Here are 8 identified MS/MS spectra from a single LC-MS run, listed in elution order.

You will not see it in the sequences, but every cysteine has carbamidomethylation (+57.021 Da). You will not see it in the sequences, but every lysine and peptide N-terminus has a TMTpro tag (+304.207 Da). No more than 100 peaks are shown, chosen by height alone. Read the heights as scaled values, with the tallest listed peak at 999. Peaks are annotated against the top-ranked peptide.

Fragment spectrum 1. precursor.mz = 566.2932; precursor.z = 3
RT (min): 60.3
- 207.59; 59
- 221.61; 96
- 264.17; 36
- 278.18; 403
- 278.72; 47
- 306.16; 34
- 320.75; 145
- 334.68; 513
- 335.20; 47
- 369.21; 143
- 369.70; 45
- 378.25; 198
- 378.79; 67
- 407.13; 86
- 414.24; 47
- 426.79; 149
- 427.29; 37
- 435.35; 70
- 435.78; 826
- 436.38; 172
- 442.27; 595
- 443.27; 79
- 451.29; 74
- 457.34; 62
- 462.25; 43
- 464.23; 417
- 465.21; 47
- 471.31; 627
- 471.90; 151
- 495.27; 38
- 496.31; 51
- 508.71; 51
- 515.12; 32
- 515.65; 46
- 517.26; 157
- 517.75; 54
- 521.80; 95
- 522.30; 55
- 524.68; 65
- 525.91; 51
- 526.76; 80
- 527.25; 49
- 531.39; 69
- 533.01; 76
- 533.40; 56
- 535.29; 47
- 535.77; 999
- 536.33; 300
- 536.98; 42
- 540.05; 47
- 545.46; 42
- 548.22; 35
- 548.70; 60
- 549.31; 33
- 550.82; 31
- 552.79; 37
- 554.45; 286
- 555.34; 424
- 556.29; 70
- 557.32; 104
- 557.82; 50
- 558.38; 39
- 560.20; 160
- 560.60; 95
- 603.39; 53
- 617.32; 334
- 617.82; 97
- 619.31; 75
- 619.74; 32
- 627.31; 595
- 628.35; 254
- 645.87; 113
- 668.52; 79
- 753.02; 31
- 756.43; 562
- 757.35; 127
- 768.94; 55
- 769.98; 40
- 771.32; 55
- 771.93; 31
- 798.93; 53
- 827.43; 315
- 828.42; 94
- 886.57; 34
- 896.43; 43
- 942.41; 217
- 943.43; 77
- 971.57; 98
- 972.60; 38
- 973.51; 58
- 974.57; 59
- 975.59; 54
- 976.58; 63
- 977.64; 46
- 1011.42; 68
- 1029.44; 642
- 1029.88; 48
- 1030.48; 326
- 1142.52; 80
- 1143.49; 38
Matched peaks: 221.61 [b1++]; 278.18 [b2++]; 306.16 [y2]; 334.68 [b3++]; 378.25 [b4++]; 407.13 [y3]; 435.78 [b5++]; 442.27 [b1]; 443.27 [b1 isotope]; 464.23 [y4]; 465.21 [y4 isotope]; 471.31 [b6++]; 471.90 [y8++]; 526.76 [b7-H2O++]; 535.77 [b7++]; 555.34 [b2]; 556.29 [b2 isotope]; 560.20 [p-H2O+++]; 617.32 [b8++]; 627.31 [y5]; 645.87 [b9++]; 668.52 [b3]; 756.43 [y6]; 757.35 [y6 isotope]; 827.43 [y7]; 828.42 [y7 isotope]; 942.41 [y8]; 943.43 [y8 isotope]; 1029.44 [y9]; 1142.52 [y10]; 1143.49 [y10 isotope]
Rank 1: HLLSDAEYGTMR [very high]
Intensity explained: 64% | Source protein: Alkyl hydroperoxide reductase AhpD (ahpD, A0A291QFF7) | Taxon: Streptomyces formicae | Residues whose order the peaks leave open: M11-R12

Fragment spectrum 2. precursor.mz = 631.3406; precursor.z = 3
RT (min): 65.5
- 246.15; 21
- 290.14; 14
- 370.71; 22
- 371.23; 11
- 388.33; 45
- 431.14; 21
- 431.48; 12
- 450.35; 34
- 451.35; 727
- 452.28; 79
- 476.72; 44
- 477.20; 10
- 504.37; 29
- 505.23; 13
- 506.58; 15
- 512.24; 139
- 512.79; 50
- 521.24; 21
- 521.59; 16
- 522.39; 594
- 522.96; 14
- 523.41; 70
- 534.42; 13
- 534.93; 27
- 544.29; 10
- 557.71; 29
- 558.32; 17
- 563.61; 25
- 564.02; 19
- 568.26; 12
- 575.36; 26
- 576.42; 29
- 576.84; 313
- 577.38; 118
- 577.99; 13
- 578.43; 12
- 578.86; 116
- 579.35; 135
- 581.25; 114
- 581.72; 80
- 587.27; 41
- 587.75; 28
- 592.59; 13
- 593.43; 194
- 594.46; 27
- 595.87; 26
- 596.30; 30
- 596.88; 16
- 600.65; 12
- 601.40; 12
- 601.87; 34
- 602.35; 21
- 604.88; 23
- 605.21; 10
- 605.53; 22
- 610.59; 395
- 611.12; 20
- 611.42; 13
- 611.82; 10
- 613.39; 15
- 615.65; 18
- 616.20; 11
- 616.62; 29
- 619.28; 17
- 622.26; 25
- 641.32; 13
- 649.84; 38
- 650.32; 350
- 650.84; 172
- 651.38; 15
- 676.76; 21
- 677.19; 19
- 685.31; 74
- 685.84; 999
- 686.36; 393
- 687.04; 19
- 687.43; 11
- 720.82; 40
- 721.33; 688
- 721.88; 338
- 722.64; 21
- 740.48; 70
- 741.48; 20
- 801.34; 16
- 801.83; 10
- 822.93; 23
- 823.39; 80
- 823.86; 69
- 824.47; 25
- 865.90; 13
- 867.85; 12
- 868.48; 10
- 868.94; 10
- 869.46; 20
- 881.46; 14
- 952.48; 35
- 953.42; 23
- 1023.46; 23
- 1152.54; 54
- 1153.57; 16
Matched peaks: 451.35 [y1]; 452.28 [y1 isotope]; 504.37 [y2-H2O]; 505.23 [y2-H2O isotope]; 512.24 [b7++]; 522.39 [y2]; 576.42 [y3-NH3]; 576.84 [b8++]; 593.43 [y3]; 594.46 [y3 isotope]; 602.35 [b3-H2O]; 650.32 [b9++]; 685.84 [b10++]; 721.33 [b11++]; 740.48 [y4]; 741.48 [y4 isotope]; 952.48 [b6]; 953.42 [b6 isotope]; 1023.46 [b7]; 1152.54 [b8]; 1153.57 [b8 isotope]
Rank 1: TVDTCAAEFAAK [very high]
Intensity explained: 56% | Source protein: Carbamoyl phosphate synthase large chain (carB, A0A291Q485) | Taxon: Streptomyces formicae | Residues whose order the peaks leave open: T1-A6

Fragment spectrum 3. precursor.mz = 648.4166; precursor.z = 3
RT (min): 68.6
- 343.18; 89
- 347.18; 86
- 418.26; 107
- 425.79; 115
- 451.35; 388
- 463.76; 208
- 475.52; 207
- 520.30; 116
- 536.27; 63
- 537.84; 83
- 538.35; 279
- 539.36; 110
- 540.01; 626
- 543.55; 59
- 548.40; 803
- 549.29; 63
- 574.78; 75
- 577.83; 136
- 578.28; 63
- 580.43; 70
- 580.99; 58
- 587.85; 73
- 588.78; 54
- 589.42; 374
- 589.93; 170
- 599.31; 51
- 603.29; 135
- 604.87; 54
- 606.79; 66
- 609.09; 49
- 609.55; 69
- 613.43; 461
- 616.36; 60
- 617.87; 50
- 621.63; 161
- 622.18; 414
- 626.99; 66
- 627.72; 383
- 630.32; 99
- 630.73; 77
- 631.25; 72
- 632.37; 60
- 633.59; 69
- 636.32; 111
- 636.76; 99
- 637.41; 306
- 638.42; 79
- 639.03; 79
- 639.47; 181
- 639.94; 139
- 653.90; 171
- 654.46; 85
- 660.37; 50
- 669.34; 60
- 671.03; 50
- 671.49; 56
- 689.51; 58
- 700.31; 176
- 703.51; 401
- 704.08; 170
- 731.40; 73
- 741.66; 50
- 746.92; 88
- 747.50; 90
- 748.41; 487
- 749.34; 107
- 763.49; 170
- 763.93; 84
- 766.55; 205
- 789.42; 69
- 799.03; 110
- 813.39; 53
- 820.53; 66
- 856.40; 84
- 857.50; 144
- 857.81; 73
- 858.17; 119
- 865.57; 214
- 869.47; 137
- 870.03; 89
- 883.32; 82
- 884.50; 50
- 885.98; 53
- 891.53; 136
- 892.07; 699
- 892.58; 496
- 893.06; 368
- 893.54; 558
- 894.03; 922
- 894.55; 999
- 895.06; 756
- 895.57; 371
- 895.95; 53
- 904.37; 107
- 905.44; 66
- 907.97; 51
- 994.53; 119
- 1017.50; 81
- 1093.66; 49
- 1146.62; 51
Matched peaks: 418.26 [b1]; 425.79 [b2++]; 451.35 [y1]; 475.52 [b3++]; 538.35 [y2]; 539.36 [y2 isotope]; 540.01 [b4++]; 589.42 [b5++]; 637.41 [y3]; 638.42 [y3 isotope]; 653.90 [b6++]; 703.51 [b7++]; 746.92 [b8++]; 763.49 [y8++]; 766.55 [y4]; 865.57 [y5]; 994.53 [y6]; 1093.66 [y7]
Rank 1: IKVEVEVSK [very high]
Intensity explained: 23% | Source protein: Secreted protein (KY5_3790c, A0A291QB71) | Taxon: Streptomyces formicae | Residues whose order the peaks leave open: none

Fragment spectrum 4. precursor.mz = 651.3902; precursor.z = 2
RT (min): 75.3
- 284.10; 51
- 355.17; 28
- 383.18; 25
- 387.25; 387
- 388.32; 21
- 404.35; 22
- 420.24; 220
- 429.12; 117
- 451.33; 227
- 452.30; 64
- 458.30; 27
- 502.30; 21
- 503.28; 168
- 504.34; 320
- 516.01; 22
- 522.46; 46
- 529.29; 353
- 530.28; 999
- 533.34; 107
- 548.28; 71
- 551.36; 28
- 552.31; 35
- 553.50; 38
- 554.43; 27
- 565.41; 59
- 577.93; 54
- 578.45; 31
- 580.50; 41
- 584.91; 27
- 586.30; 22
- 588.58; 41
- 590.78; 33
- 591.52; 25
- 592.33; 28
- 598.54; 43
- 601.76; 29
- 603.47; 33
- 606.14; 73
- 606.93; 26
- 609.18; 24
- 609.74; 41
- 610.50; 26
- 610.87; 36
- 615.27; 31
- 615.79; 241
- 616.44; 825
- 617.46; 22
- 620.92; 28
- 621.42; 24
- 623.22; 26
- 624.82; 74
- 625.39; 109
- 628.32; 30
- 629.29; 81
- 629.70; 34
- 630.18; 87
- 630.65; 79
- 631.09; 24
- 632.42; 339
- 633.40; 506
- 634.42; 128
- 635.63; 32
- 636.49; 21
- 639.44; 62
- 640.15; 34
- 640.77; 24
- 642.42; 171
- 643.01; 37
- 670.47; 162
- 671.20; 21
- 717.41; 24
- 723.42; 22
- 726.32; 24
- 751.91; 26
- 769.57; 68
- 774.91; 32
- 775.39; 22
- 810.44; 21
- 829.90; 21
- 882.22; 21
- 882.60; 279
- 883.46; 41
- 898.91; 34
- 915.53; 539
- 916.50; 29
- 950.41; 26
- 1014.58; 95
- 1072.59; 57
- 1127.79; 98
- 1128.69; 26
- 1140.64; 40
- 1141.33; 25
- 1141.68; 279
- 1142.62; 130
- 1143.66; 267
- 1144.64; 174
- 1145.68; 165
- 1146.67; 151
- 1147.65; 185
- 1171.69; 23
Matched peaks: 387.25 [y3]; 388.32 [y3 isotope]; 420.24 [b1]; 502.30 [y4]; 533.34 [b2]; 632.42 [b3]; 642.42 [p-H2O++]; 670.47 [y6]; 769.57 [y7]; 882.60 [y8]; 883.46 [y8 isotope]; 915.53 [b6]; 916.50 [b6 isotope]; 1014.58 [b7]; 1127.79 [b8]; 1128.69 [b8 isotope]
Rank 1: DIVPADVLR [very high]
Intensity explained: 25% | Source protein: asparagine synthase (glutamine-hydrolyzing) (KY5_7284c, A0A291QL59) | Taxon: Streptomyces formicae | Residues whose order the peaks leave open: P4-A5

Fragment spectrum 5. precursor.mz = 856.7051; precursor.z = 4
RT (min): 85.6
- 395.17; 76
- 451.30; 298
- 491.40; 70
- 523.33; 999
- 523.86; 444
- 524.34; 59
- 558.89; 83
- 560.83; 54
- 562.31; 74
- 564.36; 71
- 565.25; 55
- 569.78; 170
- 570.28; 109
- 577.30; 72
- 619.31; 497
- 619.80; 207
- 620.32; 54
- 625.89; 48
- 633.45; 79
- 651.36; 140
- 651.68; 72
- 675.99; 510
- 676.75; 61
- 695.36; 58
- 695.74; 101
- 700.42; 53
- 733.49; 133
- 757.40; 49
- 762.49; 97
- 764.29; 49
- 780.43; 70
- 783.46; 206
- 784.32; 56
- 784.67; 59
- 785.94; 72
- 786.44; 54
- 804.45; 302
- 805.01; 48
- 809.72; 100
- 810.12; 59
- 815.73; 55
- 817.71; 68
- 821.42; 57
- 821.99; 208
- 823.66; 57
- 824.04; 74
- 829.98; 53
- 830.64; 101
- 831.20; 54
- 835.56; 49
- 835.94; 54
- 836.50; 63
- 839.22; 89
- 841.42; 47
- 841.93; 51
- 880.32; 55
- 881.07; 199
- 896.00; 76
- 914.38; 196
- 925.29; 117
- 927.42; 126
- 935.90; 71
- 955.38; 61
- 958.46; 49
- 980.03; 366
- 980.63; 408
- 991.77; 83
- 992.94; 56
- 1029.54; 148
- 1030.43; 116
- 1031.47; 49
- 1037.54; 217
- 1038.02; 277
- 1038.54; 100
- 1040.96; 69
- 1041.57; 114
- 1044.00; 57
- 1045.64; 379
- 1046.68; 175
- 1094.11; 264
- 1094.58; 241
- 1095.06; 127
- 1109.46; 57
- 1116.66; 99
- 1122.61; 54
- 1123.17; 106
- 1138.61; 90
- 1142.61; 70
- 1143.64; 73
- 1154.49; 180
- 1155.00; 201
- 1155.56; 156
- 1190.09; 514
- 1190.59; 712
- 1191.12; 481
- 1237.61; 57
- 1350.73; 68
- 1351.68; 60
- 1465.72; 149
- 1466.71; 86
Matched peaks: 451.30 [y1]; 491.40 [b2]; 523.33 [y7++]; 558.89 [y8++]; 562.31 [b3]; 564.36 [y2]; 619.31 [b9++]; 651.36 [y3]; 675.99 [b10++]; 733.49 [b11++]; 762.49 [b5 or y4-H2O]; 780.43 [y4]; 896.00 [y15++]; 927.42 [b15++]; 980.03 [y17++]; 991.77 [b17++]; 1038.02 [y18++]; 1040.96 [b18++]; 1045.64 [y7]; 1046.68 [y7 isotope]; 1094.11 [y19++]; 1116.66 [y8]; 1138.61 [b8]; 1143.64 [y20++]; 1155.00 [b20++]; 1190.59 [b21++]; 1237.61 [b9]; 1350.73 [b10]; 1351.68 [b10 isotope]; 1465.72 [b11]; 1466.71 [b11 isotope]
Rank 1: SVAAECTDVLDPAGYGAVQVAPPAESLK [very high]
Intensity explained: 45% | Source protein: Alpha-amylase (KY5_2222, A0A291Q620) | Taxon: Streptomyces formicae | Residues whose order the peaks leave open: S1-V2, A4-D8, P12-A13, G14-Y15, G16-A17, Q19-V20, P22-A24

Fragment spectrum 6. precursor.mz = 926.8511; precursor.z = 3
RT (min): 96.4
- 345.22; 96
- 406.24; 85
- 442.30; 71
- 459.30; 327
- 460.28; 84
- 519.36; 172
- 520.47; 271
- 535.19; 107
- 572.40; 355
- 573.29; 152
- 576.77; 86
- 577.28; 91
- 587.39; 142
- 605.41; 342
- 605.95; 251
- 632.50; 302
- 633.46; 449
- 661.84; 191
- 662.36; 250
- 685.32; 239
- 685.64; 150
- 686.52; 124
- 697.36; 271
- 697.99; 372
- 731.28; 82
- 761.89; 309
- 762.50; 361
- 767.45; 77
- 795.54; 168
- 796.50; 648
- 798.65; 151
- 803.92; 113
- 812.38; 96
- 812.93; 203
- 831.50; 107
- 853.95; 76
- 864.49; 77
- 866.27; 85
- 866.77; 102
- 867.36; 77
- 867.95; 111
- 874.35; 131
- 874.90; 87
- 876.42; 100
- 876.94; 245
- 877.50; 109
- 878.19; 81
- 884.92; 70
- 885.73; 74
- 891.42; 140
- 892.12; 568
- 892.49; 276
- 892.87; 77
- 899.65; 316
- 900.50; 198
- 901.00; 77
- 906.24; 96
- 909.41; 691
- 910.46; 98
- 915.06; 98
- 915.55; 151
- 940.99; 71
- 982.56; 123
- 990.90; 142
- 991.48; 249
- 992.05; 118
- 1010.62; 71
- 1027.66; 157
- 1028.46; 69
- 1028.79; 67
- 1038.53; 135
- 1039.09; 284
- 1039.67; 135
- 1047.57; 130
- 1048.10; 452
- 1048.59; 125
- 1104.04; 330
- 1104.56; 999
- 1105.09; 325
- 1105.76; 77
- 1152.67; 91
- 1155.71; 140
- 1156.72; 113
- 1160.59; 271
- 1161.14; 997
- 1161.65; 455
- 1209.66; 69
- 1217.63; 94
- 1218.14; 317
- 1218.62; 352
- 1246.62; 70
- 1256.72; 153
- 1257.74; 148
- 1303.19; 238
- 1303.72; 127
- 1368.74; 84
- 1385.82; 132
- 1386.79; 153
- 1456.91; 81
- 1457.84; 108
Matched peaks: 345.22 [y3]; 459.30 [y4]; 460.28 [y4 isotope]; 520.47 [b7++]; 572.40 [y5]; 573.29 [y5 isotope]; 605.41 [b9++]; 685.32 [y6]; 697.36 [b11++]; 761.89 [b12++]; 798.65 [y7]; 812.38 [b13++]; 876.42 [b14++]; 892.49 [b6-H2O]; 899.65 [y8]; 900.50 [y8 isotope]; 990.90 [b16++]; 1010.62 [y9-NH3]; 1027.66 [y9]; 1028.46 [y9 isotope]; 1047.57 [b17++]; 1104.56 [b18++]; 1152.67 [b8]; 1155.71 [y10]; 1156.72 [y10 isotope]; 1209.66 [b9]; 1218.14 [b20++]; 1246.62 [b21++]; 1256.72 [y11]; 1257.74 [y11 isotope]; 1385.82 [y12]; 1456.91 [y13]
Rank 1: HAGGPWELGLAETQQTLLLNGLR [high]
Intensity explained: 33% | Residues whose order the peaks leave open: H1-E7, L22-R23

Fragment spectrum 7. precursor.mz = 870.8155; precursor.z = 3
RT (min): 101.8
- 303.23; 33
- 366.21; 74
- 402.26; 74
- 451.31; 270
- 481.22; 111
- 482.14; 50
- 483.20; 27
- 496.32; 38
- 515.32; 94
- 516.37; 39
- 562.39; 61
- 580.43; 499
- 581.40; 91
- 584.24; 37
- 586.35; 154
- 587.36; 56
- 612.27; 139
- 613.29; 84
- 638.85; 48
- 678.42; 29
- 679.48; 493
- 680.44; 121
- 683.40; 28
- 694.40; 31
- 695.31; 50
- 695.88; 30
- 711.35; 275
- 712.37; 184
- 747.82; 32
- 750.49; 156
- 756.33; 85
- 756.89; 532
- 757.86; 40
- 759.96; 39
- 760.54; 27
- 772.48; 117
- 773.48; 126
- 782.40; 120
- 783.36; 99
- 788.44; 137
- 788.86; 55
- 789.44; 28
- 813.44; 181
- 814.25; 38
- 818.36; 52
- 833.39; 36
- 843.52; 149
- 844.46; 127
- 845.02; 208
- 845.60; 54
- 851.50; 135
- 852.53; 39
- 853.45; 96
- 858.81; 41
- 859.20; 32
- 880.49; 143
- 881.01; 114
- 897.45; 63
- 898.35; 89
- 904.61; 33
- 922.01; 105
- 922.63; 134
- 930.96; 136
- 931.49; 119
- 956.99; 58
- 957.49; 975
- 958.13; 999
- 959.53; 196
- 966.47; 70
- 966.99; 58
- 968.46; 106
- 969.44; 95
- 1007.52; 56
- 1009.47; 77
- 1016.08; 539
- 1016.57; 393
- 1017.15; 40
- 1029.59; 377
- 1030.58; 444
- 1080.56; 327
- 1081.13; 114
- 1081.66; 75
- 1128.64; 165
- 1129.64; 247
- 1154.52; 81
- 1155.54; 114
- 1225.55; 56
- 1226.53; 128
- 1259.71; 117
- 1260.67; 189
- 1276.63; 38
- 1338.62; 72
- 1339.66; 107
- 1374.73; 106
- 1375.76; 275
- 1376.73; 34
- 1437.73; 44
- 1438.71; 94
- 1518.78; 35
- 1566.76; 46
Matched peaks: 451.31 [y1]; 562.39 [y2-H2O]; 580.43 [y2]; 581.40 [y2 isotope]; 638.85 [b9++]; 679.48 [y3]; 680.44 [y3 isotope]; 695.31 [b10++]; 750.49 [y4]; 759.96 [b11++]; 788.44 [b12++]; 789.44 [b4]; 845.02 [b13++]; 851.50 [y5]; 852.53 [y5 isotope]; 880.49 [b14++]; 904.61 [y6-H2O]; 922.01 [b15-H2O++]; 922.63 [y6]; 930.96 [b15++]; 957.49 [b16-H2O++]; 966.47 [b16++]; 1009.47 [b6]; 1016.08 [b17++]; 1080.56 [b7 or b18++]; 1276.63 [b9]; 1518.78 [b11]
Rank 1: YSYAGYAPVLEGLATAVEK [very high]
Intensity explained: 36% | Source protein: Desferrioxamine E transporter (KY5_1689, A0A291Q5E7) | Taxon: Streptomyces formicae | Residues whose order the peaks leave open: Y1-A4, G5-Y6, A7-V9

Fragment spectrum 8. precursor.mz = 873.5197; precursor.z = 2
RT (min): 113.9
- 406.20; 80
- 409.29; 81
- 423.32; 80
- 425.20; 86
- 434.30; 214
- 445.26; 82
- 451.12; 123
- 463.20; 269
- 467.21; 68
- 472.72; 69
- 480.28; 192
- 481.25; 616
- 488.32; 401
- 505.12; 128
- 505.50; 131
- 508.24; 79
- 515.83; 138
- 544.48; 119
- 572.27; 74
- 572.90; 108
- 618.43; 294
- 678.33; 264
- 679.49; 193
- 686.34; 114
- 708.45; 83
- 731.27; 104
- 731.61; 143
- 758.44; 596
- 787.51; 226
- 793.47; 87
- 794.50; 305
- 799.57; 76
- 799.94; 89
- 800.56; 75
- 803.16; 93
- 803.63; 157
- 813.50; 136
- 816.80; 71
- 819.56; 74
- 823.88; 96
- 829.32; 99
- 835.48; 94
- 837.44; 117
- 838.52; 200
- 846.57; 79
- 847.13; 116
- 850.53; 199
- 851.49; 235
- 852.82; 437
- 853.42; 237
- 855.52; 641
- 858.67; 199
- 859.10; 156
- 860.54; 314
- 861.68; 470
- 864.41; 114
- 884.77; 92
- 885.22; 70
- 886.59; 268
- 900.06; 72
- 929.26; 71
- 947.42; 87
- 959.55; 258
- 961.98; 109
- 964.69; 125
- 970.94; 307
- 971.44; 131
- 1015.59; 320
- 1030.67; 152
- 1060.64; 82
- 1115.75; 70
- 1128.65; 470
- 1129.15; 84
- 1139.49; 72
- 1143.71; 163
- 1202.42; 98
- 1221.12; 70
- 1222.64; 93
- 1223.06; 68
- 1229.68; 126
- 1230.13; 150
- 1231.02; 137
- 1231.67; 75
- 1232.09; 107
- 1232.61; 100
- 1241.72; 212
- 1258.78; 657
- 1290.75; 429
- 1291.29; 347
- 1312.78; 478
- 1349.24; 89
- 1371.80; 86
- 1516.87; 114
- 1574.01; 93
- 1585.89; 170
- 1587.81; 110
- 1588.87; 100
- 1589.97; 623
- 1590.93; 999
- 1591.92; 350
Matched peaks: 406.20 [a1]; 434.30 [b1]; 488.32 [y4]; 508.24 [y9++]; 618.43 [b3]; 731.61 [b4]; 787.51 [y7]; 860.54 [b5]; 864.41 [p-H2O++]; 886.59 [y8]; 959.55 [b6]; 1015.59 [y9]; 1030.67 [b7]; 1115.75 [a8]; 1128.65 [y10]; 1143.71 [b8]; 1241.72 [y11]; 1258.78 [b9]; 1312.78 [y12]; 1371.80 [b10]
Rank 1: EAILEVAIDLVTR [very high]
Intensity explained: 26% | Source protein: Transcriptional regulator, TetR family (KY5_4496c, A0A291QDF3) | Taxon: Streptomyces formicae | Residues whose order the peaks leave open: V11-R13

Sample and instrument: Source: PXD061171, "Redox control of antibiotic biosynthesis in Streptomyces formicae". Source organism: Streptomyces formicae. The protease here was trypsin. Mass spectrometer Orbitrap Eclipse, fragmentation CID. MS2 resolution: low (0.5 m/z tolerance).